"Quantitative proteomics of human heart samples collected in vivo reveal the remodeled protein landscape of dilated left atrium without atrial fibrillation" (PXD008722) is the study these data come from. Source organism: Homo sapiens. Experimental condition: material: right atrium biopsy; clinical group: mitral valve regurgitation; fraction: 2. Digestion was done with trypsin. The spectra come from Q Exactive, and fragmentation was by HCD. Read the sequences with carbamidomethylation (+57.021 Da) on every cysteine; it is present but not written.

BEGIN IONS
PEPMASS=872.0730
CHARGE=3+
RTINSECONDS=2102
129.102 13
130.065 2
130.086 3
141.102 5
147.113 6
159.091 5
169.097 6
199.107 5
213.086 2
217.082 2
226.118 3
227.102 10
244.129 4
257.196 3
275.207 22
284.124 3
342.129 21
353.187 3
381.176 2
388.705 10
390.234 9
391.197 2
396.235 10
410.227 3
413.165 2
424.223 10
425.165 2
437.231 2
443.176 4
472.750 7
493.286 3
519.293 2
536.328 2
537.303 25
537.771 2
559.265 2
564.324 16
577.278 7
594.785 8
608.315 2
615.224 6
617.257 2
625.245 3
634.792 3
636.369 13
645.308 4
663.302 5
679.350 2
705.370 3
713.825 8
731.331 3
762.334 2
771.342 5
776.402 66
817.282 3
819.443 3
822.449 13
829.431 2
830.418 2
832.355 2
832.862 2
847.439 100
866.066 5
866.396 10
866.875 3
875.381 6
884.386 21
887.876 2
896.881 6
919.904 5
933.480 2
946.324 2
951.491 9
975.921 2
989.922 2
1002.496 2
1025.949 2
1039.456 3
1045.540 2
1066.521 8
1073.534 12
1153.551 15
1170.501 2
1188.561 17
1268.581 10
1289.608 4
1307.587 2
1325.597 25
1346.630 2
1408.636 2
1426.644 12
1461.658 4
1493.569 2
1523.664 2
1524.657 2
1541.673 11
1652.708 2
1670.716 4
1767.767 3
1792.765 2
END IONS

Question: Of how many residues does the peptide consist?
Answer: 24 residues in total.

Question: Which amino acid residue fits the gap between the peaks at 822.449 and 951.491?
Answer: The gap amounts to 129.042; the matching residue is glutamate (E) at residue mass 129.043.

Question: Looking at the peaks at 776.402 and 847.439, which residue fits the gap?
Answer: Gap: 71.037 | Match: alanine (A) | Residue mass: 71.037

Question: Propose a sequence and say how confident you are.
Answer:
#1 APARPAPDAPEDTGDSDEWVFDKK [98%]

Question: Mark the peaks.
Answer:
- 129.102: y1-H2O
- 130.086: y1-NH3
- 141.102: a2
- 147.113: y1
- 159.091: imm. W
- 169.097: b2
- 199.107: internal-PE-CO
- 213.086: internal-PD
- 217.082: internal-DT
- 227.102: internal-PE
- 244.129: internal-DK
- 257.196: y2-H2O
- 275.207: y2
- 284.124: internal-APD
- 342.129: internal-PED
- 381.176: internal-PAPD
- 388.705: b8++
- 390.234: y3
- 391.197: internal-FDK
- 396.235: b4
- 413.165: internal-DAPE
- 424.223: b9++
- 443.176: internal-PEDT
- 472.750: b10++
- 493.286: b5
- 519.293: y4-H2O
- 536.328: a6
- 537.303: y4
- 564.324: b6
- 577.278: y9++
- 594.785: b12++
- 615.224: internal-PEDTGD
- 625.245: internal-PDAPED
- 634.792: y10++
- 636.369: y5
- 645.308: b13++
- 663.302: y11++
- 713.825: y12++
- 731.331: b15++
- 762.334: y13-H2O++
- 771.342: y13++
- 776.402: b8
- 819.443: a9
- 822.449: y6
- 829.431: b9-H2O
- 830.418: b9-NH3
- 832.355: b17++
- 832.862: b17++ isotope
- 847.439: b9
- 866.066: prec-H2O+++
- 866.396: prec-NH3+++
- 875.381: y15-H2O++
- 884.386: y15++
- 887.876: b18-H2O++
- 896.881: b18++
- 919.904: y16++
- 933.480: y7-H2O
- 951.491: y7
- 989.922: b19++
- 1025.949: y18++
- 1039.456: b20++
- 1045.540: a11
- 1066.521: y8
- 1073.534: b11
- 1153.551: y9
- 1170.501: b22++
- 1188.561: b12
- 1268.581: y10
- 1289.608: b13
- 1307.587: y11-H2O
- 1325.597: y11
- 1346.630: b14
- 1408.636: y12-H2O
- 1426.644: y12
- 1461.658: b15
- 1523.664: y13-H2O
- 1524.657: y13-NH3
- 1541.673: y13
- 1652.708: y14-H2O
- 1670.716: y14
- 1767.767: y15
- 1792.765: b18

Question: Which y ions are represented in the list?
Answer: y1, y2, y3, y4, y5, y6, y7, y8, y9, y10, y11, y12, y13, y14, y15, y16 and y18.

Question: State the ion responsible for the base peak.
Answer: The peak at m/z 847.439 is assigned to b9, which represents the first 9 residues (APARPAPDA), charge 1+.